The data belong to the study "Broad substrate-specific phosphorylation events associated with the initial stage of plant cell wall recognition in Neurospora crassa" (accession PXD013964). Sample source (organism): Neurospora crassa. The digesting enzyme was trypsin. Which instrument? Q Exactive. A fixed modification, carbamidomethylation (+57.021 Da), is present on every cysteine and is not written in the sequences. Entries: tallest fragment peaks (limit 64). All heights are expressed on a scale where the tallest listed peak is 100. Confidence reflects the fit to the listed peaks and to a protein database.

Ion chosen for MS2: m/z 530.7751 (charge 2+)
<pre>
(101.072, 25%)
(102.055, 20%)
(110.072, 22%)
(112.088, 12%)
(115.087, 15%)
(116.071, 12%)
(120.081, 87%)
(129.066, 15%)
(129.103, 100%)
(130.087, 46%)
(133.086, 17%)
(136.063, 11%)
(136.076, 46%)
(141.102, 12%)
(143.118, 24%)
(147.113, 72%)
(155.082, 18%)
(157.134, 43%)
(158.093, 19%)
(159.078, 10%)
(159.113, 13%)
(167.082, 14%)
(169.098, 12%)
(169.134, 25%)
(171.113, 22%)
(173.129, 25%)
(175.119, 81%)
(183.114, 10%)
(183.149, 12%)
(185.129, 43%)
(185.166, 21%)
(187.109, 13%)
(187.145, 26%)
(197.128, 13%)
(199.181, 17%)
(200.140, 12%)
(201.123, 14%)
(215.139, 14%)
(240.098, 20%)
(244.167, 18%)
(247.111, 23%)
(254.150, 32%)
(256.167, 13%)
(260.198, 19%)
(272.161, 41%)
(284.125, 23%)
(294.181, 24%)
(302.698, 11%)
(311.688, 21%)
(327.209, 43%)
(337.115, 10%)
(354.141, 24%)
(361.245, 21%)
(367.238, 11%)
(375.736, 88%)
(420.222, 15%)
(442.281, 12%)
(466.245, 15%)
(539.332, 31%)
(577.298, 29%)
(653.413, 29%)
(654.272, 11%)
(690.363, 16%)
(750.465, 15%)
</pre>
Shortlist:
* QQNLPGEFK, probable
PTMs: none | Molecular formula: C47H73N13O15 | Calculated mass: 1059.5349 Da | Precursor error: +0.7 ppm | Protein match: Eukaryotic translation initiation factor 5 (NCU00366, Q7RYU2) | Organism: Neurospora crassa
Fragment assignments:
<pre>
(101.072, 25%) a1
(102.055, 20%) imm. E
(110.072, 22%) none
(112.088, 12%) none
(115.087, 15%) none
(116.071, 12%) none
(120.081, 87%) imm. F
(129.066, 15%) none
(129.103, 100%) y1-H2O
(130.087, 46%) y1-NH3
(133.086, 17%) none
(136.063, 11%) none
(136.076, 46%) none
(141.102, 12%) none
(143.118, 24%) none
(147.113, 72%) y1
(155.082, 18%) none
(157.134, 43%) none
(158.093, 19%) none
(159.078, 10%) none
(159.113, 13%) none
(167.082, 14%) none
(169.098, 12%) none
(169.134, 25%) none
(171.113, 22%) none
(173.129, 25%) none
(175.119, 81%) none
(183.114, 10%) none
(183.149, 12%) none
(185.129, 43%) none
(185.166, 21%) none
(187.109, 13%) none
(187.145, 26%) none
(197.128, 13%) none
(199.181, 17%) none
(200.140, 12%) none
(201.123, 14%) none
(215.139, 14%) none
(240.098, 20%) b2-NH3
(244.167, 18%) none
(247.111, 23%) none
(254.150, 32%) none
(256.167, 13%) none
(260.198, 19%) none
(272.161, 41%) none
(284.125, 23%) int. PGE
(294.181, 24%) y2
(302.698, 11%) none
(311.688, 21%) none
(327.209, 43%) none
(337.115, 10%) none
(354.141, 24%) b3-NH3
(361.245, 21%) none
(367.238, 11%) none
(375.736, 88%) none
(420.222, 15%) none
(442.281, 12%) none
(466.245, 15%) b4-H2O
(539.332, 31%) none
(577.298, 29%) y5
(653.413, 29%) none
(654.272, 11%) none
(690.363, 16%) none
(750.465, 15%) none
</pre>